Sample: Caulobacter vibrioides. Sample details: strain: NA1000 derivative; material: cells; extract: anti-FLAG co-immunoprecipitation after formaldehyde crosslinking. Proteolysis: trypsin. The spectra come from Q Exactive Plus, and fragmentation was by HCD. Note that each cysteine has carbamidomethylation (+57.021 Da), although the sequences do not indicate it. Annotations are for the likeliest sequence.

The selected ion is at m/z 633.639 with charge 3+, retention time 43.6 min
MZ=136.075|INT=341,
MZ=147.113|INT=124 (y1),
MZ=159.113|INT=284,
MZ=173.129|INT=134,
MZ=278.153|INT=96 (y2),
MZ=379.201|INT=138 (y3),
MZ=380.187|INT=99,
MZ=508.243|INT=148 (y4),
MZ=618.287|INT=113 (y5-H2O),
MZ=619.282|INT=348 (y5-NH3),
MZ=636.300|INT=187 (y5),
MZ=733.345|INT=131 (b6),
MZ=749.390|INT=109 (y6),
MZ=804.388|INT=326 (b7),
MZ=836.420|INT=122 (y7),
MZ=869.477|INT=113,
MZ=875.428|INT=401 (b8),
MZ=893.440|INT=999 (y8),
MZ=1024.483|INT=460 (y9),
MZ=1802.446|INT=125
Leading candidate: LKDDFNAAMGSLQETMK
How sure: high
Elemental formula: C80H131N21O28S2; Monoisotopic mass: 1897.8914 Da; Explained intensity: 77%; Bonds covered: 11 of 16; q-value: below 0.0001; Taxon: Caulobacter vibrioides; Precursor neutral mass: 1897.895 Da; Residues whose order the peaks leave open: L1-N6